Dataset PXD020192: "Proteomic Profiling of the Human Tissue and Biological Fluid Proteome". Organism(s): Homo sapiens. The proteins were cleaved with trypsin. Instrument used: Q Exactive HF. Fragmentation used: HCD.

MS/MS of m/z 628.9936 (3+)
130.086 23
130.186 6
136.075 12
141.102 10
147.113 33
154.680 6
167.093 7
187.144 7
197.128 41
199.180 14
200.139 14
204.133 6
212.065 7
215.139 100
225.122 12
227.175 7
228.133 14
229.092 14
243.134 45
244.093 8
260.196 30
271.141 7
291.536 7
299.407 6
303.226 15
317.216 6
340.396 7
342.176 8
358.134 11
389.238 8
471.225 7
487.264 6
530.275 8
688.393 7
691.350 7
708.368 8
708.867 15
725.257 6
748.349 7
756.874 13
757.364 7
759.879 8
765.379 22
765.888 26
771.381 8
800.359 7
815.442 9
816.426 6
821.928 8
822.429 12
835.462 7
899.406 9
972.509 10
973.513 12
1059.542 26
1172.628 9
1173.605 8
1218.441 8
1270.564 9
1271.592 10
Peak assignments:
  130.086 y1-NH3
  147.113 y1
  199.180 internal-LI-CO
  200.139 internal-IN-CO
  215.139 a2
  225.122 b2-H2O
  227.175 internal-LI
  228.133 internal-IN
  229.092 internal-NN
  243.134 b2
  244.093 internal-NE
  260.196 y2
  342.176 internal-INN
  358.134 internal-NNE
  389.238 y3
  530.275 y8(2+)
  688.393 y5
  708.368 y11(2+)
  756.874 y12-NH3(2+)
  765.379 y12(2+)
  765.888 y12(2+) 13C
  821.928 y13(2+)
  822.429 y13(2+) 13C
  835.462 y6
  972.509 y7
  973.513 y7 13C
  1059.542 y8
  1172.628 y9
Best hit: ELINNELSHFLE(cam)EIK
Confidence: 0.65
Measured neutral mass: 1883.959 Da